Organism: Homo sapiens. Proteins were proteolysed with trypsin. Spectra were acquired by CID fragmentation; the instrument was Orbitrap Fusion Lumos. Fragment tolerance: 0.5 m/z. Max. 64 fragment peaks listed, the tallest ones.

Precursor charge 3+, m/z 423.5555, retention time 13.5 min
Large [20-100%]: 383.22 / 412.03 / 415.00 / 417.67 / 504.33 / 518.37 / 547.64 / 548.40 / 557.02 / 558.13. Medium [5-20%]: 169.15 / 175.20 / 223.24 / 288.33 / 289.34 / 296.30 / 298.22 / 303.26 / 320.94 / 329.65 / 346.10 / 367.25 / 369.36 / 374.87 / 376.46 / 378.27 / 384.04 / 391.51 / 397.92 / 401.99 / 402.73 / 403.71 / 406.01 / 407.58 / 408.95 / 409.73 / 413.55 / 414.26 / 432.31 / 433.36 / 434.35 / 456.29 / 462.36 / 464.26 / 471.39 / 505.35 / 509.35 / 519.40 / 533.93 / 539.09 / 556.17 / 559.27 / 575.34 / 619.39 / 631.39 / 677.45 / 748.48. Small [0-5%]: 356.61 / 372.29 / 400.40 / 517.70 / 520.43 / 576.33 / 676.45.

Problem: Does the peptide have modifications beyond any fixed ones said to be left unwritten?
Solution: Yes. Modification list: a TMT 6/10/11-plex tag on the N-terminus.

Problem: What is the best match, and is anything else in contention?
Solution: [+229.1629]-RSYESANGR
How sure: 98%
Alternatives: none close

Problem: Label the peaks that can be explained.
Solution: 175.20 -> y(1), 346.10 -> y(3), 504.33 -> y(5), 383.22 -> b(4) 2+, 462.36 -> b(6) 2+, 456.29 -> b(2)-NH3, 619.39 -> b(3)-NH3, 417.67 -> parent-H2O 3+, 505.35 -> y(5) 13C

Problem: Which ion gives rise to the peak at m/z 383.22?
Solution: That's b(4) 2+ at m/z 383.22, in other words the first 4 residues (RSYE), charge 2+.

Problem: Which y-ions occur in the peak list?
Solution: y1, y3 and y5.